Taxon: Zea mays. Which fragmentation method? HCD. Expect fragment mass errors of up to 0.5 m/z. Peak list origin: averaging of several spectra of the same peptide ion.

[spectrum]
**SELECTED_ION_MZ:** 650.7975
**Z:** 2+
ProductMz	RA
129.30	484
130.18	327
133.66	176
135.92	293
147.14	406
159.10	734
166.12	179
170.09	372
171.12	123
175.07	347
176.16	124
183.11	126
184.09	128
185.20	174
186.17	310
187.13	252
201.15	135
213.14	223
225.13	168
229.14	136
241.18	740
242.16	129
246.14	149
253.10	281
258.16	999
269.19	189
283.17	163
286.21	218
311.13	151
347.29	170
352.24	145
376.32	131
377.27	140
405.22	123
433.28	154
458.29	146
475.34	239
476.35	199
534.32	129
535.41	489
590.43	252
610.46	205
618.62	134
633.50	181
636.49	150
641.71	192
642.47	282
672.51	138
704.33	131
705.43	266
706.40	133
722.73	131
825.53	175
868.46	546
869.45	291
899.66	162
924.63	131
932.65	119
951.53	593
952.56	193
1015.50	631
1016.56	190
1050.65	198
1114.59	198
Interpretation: WVM[Oxidation]YDDQTVK
Probability: 99%
Modifications: oxidation on M3 | Chemical formula: C58H85N13O19S | Matched intensity: 33% | Bonds covered: 9 of 9 | Stretches of unproven order: none
Ions assigned: 258.16 a2, 1015.50 y8, 868.46 y7, 147.14 y1, 869.45 y7 isotope, 705.43 y6, 590.43 y5, 475.34 y4, 286.21 b2, 1114.59 y9, 641.71 precursor-H2O++, 1016.56 y8 isotope, 347.29 y3, 433.28 b3, 246.14 y2, 458.29 y4-NH3, 706.40 y6 isotope, 405.22 a3